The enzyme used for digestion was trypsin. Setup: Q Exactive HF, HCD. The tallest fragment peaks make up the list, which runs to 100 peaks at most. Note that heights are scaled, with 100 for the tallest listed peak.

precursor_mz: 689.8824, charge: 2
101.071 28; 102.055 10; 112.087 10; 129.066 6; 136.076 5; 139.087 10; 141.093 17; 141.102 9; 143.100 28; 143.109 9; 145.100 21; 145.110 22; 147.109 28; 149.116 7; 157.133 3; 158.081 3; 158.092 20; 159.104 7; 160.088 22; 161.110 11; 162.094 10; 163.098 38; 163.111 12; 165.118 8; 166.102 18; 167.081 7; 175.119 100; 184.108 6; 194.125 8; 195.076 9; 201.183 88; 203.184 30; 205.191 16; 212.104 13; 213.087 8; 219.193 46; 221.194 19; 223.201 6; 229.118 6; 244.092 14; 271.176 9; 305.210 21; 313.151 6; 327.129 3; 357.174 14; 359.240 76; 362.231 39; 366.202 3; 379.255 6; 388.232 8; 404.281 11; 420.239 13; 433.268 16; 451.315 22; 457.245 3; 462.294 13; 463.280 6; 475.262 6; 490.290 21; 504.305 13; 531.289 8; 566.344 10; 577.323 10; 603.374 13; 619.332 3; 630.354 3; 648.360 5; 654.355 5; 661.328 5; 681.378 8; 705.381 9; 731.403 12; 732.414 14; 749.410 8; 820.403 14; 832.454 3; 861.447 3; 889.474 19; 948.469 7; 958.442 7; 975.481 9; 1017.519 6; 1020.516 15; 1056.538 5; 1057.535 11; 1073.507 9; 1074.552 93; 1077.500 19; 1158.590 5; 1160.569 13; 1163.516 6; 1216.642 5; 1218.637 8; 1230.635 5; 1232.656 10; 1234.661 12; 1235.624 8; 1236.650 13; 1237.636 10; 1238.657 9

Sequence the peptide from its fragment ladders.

Precursor: m/z 689.8824; charge: 2+; neutral mass: 1377.750 Da.

From a start of water plus a proton (19.018), the y ions read from the C-terminal end:
y1 175.119: +156.101 = R
y3 359.240: +184.121 = a gap (could be A + L/I, in either order)
y5 531.289: +172.049 = a gap (could be D + G, in either order)
y6 630.354: +99.065 = V
y7 731.403: +101.049 = T
y8 832.454: +101.051 = T
y9 889.474: +57.020 = G
y10 1017.519: +128.045 = Q
From: last y ion; to: whole peptide (MH+); difference: 361.24 = G with the terminal +304.21

Beginning at a proton (1.007), read the b ions from the N-terminus:
b1 362.231: +361.224 = G with the terminal +304.21
b2 490.290: +128.059 = Q
b4 648.360: +158.070 = a gap (could be A + S, or G + T, in either order)
b5 749.410: +101.050 = T
b 1020.516: +271.106 = a gap (residues unknown)
End of the b ladder to MH+ - H2O: 340.23 = a gap (residues unknown)

These singly charged ions give only part of the sequence: [+304.2054]-GQGTTV[gap 172.049][gap 184.121]R.

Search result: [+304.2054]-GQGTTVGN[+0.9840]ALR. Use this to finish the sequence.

172.049: GN[+0.9840], 172.048 by calculation
184.121: AL, 184.121 by calculation
Total: 1377.752 Da calculated, 1377.750 Da from the precursor.

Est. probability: 0.99
Assigned peaks:
Q immonium	101.071
R-NH3 immonium	112.087
y1-NH3	158.092
y1	175.119
int GN[+0.9840]A	244.092
y2-NH3	271.176
tag ion	305.210
int GN[+0.9840]AL	357.174
y3	359.240
b1	362.231
y7 2+	366.202
y4-NH3	457.245
a2	462.294
b2	490.290
y5	531.289
y6	630.354
b4	648.360
precursor-NH3 2+	681.378
y7	731.403
b5	749.410
y8	832.454
y9	889.474
y10	1017.519
b8	1020.516
b9-NH3	1074.552